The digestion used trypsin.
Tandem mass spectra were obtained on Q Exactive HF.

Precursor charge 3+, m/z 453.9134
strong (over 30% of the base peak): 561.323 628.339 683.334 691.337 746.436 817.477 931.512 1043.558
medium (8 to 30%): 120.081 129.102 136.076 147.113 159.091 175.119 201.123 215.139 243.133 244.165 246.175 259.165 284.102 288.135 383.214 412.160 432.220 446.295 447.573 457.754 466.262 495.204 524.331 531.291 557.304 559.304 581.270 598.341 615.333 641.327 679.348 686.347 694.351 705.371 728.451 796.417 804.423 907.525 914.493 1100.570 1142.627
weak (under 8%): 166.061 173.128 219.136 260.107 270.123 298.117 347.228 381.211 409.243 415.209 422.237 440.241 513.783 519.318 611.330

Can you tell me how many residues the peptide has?
Number of residues: 12.

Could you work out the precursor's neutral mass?
With 1.00728 as the proton mass, (m/z − 1.00728) × 3 = 1358.718 Da.

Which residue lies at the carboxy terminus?
It is lysine (K).

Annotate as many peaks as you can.
147.113 → y1
347.228 → y3
446.295 → y4
561.323 → y5
746.436 → y7
817.477 → y8
409.243 → y8^2+
931.512 → y9
466.262 → y9^2+
559.304 → y10^2+
243.133 → b2
129.102 → y1-18
914.493 → y9-17
457.754 → y9-17^2+
1100.570 → y10-17
215.139 → a2
159.091 → W immonium

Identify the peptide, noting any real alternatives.
IEWNAGKDVTVK
Probability: 99%

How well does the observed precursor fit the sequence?
The calculated m/z is 453.9137, so the error is -0.8 ppm.

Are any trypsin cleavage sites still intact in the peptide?
Yes; the enzyme missed 1, after K7.

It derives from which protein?
Uncharacterized protein (CHLRE_09g416350v5, A8J513), residues 188 to 199.